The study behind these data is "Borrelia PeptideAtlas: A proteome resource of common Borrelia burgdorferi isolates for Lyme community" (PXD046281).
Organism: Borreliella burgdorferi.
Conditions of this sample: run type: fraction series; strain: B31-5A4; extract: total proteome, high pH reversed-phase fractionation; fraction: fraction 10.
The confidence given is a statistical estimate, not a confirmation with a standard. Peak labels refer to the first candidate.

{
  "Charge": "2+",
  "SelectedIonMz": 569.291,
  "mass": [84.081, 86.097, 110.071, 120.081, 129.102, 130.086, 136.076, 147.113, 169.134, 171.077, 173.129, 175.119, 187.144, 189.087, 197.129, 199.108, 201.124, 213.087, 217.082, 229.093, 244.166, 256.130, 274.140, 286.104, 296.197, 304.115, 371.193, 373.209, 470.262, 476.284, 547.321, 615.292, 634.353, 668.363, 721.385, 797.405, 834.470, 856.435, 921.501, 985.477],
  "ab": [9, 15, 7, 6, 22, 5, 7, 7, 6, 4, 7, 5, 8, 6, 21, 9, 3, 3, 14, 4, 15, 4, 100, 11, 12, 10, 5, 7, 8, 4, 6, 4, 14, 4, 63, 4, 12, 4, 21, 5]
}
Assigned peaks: 175.119 -> y1 +R | 476.284 -> y4 +TLS | 547.321 -> y5 +A | 634.353 -> y6 +S | 721.385 -> y7 +S | 834.470 -> y8 +I | 921.501 -> y9 +S | 217.082 -> b2 +TN(+0.98) | 304.115 -> b3 +S | 286.104 -> b3-18 | 189.087 -> a2 | 373.209 -> internal SATL | 86.097 -> immonium L/I
Candidate: TN(+0.98)SISSATLSR [0.99]
Molecular formula: C45H80N14O20
Matched intensity: 39%
Observed mass: 1136.567 Da